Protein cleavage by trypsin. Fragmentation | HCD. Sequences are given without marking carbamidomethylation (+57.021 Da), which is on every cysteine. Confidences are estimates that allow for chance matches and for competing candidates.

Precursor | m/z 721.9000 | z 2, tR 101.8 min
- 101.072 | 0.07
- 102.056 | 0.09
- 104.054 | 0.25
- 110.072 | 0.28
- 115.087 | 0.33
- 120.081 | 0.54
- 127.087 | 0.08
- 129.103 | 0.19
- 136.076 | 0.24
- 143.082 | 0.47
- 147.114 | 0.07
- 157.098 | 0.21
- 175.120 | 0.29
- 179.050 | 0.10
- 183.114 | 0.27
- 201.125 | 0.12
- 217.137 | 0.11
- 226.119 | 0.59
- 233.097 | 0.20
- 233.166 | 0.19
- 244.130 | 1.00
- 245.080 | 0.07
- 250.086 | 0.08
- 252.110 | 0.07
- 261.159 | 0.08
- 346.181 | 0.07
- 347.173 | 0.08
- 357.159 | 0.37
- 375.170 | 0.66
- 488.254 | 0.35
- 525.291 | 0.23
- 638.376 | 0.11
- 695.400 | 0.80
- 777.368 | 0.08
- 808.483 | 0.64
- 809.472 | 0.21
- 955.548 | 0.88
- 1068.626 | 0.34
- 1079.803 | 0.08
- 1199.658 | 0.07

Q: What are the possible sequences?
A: [+43.0058]-VTMLFLGLHNVR
Reliability: 99%

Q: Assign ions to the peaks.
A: 104.054 (imm(M)) | 110.072 (imm(H)) | 115.087 (a1) | 120.081 (imm(F)) | 143.082 (b1) | 175.120 (y1) | 226.119 (b2-H2O) | 233.097 (internal-TM) | 233.166 (internal-LF-CO) | 244.130 (b2) | 252.110 (internal-HN) | 261.159 (internal-LF) | 346.181 (internal-TML) | 347.173 (a3) | 357.159 (b3-H2O) | 375.170 (b3) | 488.254 (b4) | 525.291 (y4) | 638.376 (y5) | 695.400 (y6) | 808.483 (y7) | 955.548 (y8) | 1068.626 (y9)

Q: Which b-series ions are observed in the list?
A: b1, b2, b3 and b4.

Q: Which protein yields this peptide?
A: Aspartate--tRNA ligase, cytoplasmic (DARS1, P14868), residues 476 to 487.